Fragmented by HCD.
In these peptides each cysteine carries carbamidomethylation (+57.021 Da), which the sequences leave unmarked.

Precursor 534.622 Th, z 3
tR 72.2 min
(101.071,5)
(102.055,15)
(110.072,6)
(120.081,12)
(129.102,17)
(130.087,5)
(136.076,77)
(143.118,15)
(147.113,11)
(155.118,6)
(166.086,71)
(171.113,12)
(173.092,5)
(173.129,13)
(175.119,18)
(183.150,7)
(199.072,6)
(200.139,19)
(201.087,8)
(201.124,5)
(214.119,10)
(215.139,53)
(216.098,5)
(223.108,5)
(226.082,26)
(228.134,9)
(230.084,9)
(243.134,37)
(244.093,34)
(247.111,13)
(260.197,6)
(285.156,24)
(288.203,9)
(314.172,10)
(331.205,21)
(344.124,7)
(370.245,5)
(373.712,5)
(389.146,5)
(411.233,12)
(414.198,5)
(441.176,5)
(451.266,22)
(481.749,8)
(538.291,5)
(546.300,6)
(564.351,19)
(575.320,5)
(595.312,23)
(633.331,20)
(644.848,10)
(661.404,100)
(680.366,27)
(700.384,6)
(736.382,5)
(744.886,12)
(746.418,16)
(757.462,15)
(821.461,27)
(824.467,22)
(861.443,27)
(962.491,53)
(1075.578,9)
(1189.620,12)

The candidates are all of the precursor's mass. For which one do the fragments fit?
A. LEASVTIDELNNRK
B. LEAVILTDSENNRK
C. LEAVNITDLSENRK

The answer is C. Matched b and y ions per candidate: 6 for A, 8 for B and 17 for C.

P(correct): 99%
Ions assigned: 147.113 is y(1), 546.300 is y(4), 633.331 is y(5), 746.418 is y(6), 373.712 is y(6)^2, 861.443 is y(7), 962.491 is y(8), 481.749 is y(8)^2, 1075.578 is y(9), 538.291 is y(9)^2, 1189.620 is y(10), 595.312 is y(10)^2, 644.848 is y(11)^2, 680.366 is y(12)^2, 744.886 is y(13)^2, 243.134 is b(2), 314.172 is b(3), 129.102 is y(1)-18, 130.087 is y(1)-17, 215.139 is a(2), 285.156 is internal-AVN, 414.198 is internal-EAVN, 102.055 is immonium E
Further peaks fit a co-eluting peptide: ENYPLYIR, 2+, precursor 534.28. Ions: 175.119 is y(1), 244.093 is b(2), 288.203 is y(2), 451.266 is y(3), 564.351 is y(4), 661.404 is y(5), 824.467 is y(6)